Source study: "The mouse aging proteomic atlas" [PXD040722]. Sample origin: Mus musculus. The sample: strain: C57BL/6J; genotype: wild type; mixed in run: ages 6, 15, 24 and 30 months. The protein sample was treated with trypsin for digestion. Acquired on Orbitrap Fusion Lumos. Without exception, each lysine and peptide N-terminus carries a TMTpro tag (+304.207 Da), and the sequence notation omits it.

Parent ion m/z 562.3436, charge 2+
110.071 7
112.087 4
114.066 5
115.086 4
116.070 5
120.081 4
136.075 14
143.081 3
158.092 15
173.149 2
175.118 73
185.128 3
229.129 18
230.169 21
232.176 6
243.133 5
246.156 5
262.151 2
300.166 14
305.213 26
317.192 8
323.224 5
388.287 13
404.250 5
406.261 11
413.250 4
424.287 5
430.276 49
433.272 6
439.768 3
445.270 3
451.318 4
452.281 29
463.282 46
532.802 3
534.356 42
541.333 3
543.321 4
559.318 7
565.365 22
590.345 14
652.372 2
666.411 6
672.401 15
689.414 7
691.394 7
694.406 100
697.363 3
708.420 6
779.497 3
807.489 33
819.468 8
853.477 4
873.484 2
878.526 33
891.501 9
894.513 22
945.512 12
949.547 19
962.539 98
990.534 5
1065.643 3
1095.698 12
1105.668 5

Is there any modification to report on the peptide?
Negative.

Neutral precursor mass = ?
Neutral mass: 1122.673 Da; formula: (m/z − 1.00728) × 2.

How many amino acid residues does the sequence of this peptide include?
The peptide has 7 residues.

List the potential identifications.
FIEIAAR
Match confidence: 0.99

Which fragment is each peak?
y1 (175.12) | y2 (246.16) | y3 (317.19) | y4 (430.28) | y5 (559.32) | y6 (672.40) | b1 (452.28) | b2 (565.37) | b3 (694.41) | b4 (807.49) | b5 (878.53) | y1-NH3 (158.09) | y2-NH3 (229.13) | y3-NH3 (300.17) | y4-NH3 (413.25) | a1 (424.29) | a3 (666.41) | a4 (779.50) | int. AA-CO (115.09) | int. AA (143.08) | int. IA (185.13) | int. IE (243.13) | R-NH3 immonium (112.09) | F immonium (120.08) | intact tag (305.21)

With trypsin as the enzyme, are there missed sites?
Zero missed sites.

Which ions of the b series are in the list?
b1, b2, b3, b4 and b5.

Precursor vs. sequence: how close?
The expected m/z is 562.3434, making the error +0.4 ppm.